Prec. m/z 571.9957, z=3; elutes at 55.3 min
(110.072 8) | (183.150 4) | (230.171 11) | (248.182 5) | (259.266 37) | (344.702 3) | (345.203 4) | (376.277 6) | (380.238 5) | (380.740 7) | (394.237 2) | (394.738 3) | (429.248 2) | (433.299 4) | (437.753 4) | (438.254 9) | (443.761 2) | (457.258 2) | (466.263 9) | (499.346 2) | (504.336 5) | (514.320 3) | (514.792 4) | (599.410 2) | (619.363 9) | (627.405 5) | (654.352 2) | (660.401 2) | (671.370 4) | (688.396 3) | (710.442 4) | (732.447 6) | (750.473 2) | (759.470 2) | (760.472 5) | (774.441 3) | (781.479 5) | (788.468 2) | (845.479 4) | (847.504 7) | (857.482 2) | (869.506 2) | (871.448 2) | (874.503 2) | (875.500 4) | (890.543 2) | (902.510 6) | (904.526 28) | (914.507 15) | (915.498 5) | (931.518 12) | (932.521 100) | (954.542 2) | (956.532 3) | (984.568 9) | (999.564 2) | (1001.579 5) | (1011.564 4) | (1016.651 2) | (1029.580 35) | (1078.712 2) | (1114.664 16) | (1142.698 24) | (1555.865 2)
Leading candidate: [TMT6plex]-NIGIM[Oxidation]AHIDAGK[TMT6plex] (90%)
PTMs: a TMT 6/10/11-plex tag on the N-terminus, oxidation on M5 and a TMT 6/10/11-plex tag on K12
Precursor error: +0.2 ppm
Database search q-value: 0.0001
Labelled peaks: imm. H at 110.072, whole tag at 230.171, y1 at 376.277, y2 at 433.299, y3 at 504.336, b3 at 514.320, a4 at 599.410, y4 at 619.363, b4 at 627.405, b5-CH4SO at 710.442, y5 at 732.447, b5 at 774.441, b6-CH4SO at 781.479, b6 at 845.479, y6 at 869.506

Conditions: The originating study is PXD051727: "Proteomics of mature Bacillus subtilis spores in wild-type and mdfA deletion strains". Source organism: Bacillus subtilis PY79. Recorded for this sample: strain: PY79; material: mature spores; extract: high pH reversed-phase peptide fraction; fraction: 6. Digestion: trypsin. Data acquired on Orbitrap Fusion.